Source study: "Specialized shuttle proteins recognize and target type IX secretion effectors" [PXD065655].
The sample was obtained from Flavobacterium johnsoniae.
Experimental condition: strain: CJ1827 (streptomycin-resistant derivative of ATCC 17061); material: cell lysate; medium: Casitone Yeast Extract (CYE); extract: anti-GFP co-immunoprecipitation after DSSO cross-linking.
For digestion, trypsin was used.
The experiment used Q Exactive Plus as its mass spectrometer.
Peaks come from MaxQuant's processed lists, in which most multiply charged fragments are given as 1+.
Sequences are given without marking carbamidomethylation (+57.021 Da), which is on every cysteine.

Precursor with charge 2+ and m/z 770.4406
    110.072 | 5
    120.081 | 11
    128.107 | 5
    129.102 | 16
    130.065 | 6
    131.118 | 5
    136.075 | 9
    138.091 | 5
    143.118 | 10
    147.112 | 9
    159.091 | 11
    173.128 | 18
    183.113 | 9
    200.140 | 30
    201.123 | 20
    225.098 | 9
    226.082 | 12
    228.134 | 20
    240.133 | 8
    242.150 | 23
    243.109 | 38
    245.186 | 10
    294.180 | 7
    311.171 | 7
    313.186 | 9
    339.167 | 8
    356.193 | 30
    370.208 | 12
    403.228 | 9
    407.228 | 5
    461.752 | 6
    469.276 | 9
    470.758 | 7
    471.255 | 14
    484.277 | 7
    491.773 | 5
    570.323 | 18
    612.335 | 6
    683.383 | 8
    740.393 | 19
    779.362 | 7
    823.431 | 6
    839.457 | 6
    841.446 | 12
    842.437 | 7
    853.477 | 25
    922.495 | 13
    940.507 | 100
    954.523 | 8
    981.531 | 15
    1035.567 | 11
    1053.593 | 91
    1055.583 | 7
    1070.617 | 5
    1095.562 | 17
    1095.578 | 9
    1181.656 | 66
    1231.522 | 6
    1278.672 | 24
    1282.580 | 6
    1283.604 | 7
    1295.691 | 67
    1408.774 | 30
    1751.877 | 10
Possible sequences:
1) VTGPSKPSSVIQNII	firm
PTMs: none
Elemental formula: C68H118N18O22
Bond coverage: 8 of 14
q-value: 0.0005
Protein match: SprC (sprC, A1E5U3)
Protein's organism: Flavobacterium johnsoniae
Stretches of unproven order: V1-T2, G3-K6, P7-S9
Fragment annotation:
173.128: a(2)
183.113: b(2)-H2O
200.140: internal-NI-CO
201.123: b(2)
228.134: internal-NI
240.133: b(3)-H2O
242.150: internal-IQ
243.109: internal-QN
245.186: y(2)
313.186: internal-PSK
356.193: internal-IQN
370.208: internal-GPSK
461.752: b(10)-H2O^2
469.276: y(4)-H2O
470.758: b(10)^2
484.277: internal-PSSVI
570.323: b(6)
612.335: internal-PSSVIQ
823.431: b(9)-H2O
841.446: b(9)
922.495: b(10)-H2O
940.507: b(10)
1053.593: b(11)
1181.656: b(12)
1278.672: b(13)-NH3
1295.691: b(13)
1408.774: b(14)